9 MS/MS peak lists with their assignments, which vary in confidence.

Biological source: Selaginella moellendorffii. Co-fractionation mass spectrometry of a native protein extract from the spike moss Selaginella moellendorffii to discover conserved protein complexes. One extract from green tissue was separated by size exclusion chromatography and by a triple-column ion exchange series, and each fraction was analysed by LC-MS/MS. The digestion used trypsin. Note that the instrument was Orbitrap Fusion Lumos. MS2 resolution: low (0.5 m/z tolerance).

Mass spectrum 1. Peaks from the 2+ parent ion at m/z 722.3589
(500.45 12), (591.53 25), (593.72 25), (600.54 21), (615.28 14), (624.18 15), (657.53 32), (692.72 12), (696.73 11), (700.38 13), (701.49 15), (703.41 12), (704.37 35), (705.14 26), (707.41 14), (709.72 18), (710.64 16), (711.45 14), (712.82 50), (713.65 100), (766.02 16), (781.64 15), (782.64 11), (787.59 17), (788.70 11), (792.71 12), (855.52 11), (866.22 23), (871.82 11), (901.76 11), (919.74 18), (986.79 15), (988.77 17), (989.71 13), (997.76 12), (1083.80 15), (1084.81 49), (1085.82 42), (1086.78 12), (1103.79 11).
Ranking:
1. QQQAEASAATVPDK (speculative)
Explained peaks: {"713.65": "prec-H2O 2+", "988.77": "y10", "986.79": "b10", "701.49": "y7", "989.71": "y10 M+1"}

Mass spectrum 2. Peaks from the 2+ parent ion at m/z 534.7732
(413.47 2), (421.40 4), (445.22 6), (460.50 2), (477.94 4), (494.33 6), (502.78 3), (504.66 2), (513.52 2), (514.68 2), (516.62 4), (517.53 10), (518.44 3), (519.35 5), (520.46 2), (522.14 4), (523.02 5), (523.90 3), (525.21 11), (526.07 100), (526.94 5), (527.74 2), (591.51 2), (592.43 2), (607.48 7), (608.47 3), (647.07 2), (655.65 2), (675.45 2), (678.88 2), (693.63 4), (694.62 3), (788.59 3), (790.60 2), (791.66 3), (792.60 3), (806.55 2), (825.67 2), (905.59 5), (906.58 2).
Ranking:
1. QDAM(ox)FTLVK (speculative)
Explained peaks: {"526.07": "prec-H2O 2+", "607.48": "y5", "445.22": "b4-NH3", "608.47": "y5 M+1"}

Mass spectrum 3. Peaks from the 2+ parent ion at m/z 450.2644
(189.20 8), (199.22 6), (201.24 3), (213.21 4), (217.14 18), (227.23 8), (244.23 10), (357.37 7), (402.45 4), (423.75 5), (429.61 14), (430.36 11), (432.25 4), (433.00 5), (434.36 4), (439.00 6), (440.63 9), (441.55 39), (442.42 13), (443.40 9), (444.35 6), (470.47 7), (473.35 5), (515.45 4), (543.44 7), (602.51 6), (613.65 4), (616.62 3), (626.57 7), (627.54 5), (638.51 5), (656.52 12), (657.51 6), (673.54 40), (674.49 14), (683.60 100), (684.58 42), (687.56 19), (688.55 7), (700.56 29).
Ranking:
1. SEGGVLLPK (fair)
Explained peaks: {"683.60": "y7", "684.58": "y7 M+1", "441.55": "prec-H2O 2+", "217.14": "b2", "656.52": "b7", "430.36": "b5", "244.23": "y2", "227.23": "y2-NH3", "189.20": "a2", "470.47": "y4", "626.57": "y6", "357.37": "y3", "543.44": "b6", "199.22": "b2-H2O", "657.51": "b7 M+1", "638.51": "b7-H2O", "515.45": "a6"}

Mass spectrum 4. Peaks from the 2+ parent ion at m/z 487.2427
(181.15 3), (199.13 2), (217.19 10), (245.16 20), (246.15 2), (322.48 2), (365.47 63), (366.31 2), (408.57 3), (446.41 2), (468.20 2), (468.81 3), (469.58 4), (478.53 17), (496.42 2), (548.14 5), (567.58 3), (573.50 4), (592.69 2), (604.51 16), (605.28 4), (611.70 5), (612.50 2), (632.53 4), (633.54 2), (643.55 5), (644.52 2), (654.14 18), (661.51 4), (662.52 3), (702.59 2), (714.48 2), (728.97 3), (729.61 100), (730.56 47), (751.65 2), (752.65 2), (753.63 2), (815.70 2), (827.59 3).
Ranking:
1. DEPWWIK (tentative)
Explained peaks: {"729.61": "y5", "365.47": "y5 2+", "730.56": "y5 M+1", "245.16": "b2", "478.53": "prec-H2O 2+", "217.19": "a2", "632.53": "y4", "827.59": "b6", "633.54": "y4 M+1", "714.48": "b5", "446.41": "y3"}

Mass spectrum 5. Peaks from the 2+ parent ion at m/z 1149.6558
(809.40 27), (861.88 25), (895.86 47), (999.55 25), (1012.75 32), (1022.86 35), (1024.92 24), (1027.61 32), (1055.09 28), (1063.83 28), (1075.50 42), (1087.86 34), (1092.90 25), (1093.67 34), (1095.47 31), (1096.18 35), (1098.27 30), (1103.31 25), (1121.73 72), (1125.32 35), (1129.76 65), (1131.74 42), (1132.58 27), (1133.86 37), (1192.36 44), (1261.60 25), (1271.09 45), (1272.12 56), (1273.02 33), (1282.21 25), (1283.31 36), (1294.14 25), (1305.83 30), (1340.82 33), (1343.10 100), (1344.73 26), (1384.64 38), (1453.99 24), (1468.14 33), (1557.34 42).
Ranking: not identified

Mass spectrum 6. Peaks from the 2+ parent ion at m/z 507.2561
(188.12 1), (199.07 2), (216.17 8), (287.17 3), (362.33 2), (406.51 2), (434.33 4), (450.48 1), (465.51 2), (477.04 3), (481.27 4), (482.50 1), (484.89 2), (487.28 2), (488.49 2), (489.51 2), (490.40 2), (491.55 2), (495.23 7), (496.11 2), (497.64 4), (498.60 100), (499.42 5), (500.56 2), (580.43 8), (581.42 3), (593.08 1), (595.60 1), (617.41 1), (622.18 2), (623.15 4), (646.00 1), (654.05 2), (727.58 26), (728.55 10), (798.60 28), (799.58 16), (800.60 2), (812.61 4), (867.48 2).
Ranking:
1. NTAFAFSGAK (good)
Explained intensity: 76%
Explained peaks: {"498.60": "prec-H2O 2+", "798.60": "y8", "727.58": "y7", "799.58": "y8 M+1", "728.55": "y7 M+1", "580.43": "y6", "216.17": "b2", "434.33": "b4", "287.17": "b3", "581.42": "y6 M+1", "487.28": "b5-H2O", "362.33": "y4", "867.48": "b9"}

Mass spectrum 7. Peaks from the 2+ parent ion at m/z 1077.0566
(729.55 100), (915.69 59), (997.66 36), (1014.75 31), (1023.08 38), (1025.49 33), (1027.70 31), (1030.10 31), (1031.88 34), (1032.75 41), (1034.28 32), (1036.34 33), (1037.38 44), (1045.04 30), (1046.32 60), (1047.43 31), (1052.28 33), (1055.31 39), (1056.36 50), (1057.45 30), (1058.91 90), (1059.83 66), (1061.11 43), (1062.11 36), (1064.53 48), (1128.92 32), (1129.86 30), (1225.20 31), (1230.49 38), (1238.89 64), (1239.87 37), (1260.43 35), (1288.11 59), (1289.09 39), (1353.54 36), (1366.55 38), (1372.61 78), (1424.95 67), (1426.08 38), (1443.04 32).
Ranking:
1. AQIVAEVWQNVWPAVEEGK (tentative)
Explained peaks: {"729.55": "y7", "1424.95": "b12", "1238.89": "b11", "915.69": "y8", "1426.08": "b12 M+1", "1239.87": "b11 M+1", "1443.04": "y12", "1128.92": "y10", "1014.75": "y9"}

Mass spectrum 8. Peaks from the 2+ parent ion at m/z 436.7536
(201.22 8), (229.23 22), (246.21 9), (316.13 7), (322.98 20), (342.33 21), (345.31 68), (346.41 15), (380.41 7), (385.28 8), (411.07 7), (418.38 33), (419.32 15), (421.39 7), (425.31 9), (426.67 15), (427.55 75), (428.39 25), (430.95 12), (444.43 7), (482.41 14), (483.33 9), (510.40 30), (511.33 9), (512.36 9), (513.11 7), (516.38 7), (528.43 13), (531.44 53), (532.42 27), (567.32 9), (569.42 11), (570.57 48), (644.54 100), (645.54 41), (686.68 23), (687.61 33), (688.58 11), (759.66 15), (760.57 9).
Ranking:
1. LDLWVAR (good)
Explained intensity: 58%
Explained peaks: {"644.54": "y5", "427.55": "prec-H2O 2+", "345.31": "y3", "531.44": "y4", "645.54": "y5 M+1", "510.40": "b4-H2O", "229.23": "b2", "342.33": "b3", "322.98": "y5 2+", "759.66": "y6", "528.43": "b4", "246.21": "y2", "511.33": "b4-H2O M+1", "760.57": "y6 M+1", "201.22": "a2", "380.41": "y6 2+"}

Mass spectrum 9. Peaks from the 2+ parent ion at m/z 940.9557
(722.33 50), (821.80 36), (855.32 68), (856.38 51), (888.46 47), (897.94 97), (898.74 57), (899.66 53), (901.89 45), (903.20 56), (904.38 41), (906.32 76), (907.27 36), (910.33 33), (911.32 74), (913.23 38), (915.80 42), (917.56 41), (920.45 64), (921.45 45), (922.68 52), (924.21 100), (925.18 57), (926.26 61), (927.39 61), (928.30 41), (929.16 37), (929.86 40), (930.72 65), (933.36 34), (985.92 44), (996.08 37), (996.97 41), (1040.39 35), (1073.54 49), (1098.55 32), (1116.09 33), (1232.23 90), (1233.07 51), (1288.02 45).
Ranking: unassigned